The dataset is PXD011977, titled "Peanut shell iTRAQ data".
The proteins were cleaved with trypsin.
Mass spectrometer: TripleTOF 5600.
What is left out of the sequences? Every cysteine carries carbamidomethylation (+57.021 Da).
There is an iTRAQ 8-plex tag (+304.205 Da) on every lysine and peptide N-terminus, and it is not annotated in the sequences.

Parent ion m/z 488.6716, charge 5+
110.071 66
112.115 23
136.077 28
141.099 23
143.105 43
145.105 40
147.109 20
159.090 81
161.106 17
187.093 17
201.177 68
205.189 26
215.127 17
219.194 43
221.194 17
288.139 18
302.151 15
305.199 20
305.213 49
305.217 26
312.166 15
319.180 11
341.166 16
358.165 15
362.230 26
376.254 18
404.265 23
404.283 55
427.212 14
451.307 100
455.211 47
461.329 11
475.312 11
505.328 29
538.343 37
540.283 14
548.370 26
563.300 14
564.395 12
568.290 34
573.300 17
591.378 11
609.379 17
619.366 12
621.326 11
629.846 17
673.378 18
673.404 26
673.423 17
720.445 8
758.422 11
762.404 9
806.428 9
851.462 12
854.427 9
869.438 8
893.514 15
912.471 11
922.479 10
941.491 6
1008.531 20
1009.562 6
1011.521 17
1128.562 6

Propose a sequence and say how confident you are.
VTWPGYHIITSAAEASK (0.99)

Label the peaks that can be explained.
mz,ion
110.071,imm(H)
136.077,imm(Y)
159.090,imm(W)
305.199,y(3)(2+)
305.213,whole tag
404.283,b(1)
451.307,y(1)
505.328,b(2)
538.343,y(2)
568.290,internal PGYHI
573.300,b(7)(2+)
591.378,y(3)-18
609.379,y(3)
629.846,b(8)(2+)
673.404,b(3)-18
851.462,b(13)(2+)
1008.531,b(6)
1009.562,y(16)-18(2+)

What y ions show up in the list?
y1, y2 and y3.

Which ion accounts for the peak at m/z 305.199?
m/z 305.199 is assigned as y(3)(2+), that is, the last 3 residues (ASK), charge 2+.

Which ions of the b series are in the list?
b1, b2, b6, b7, b8 and b13.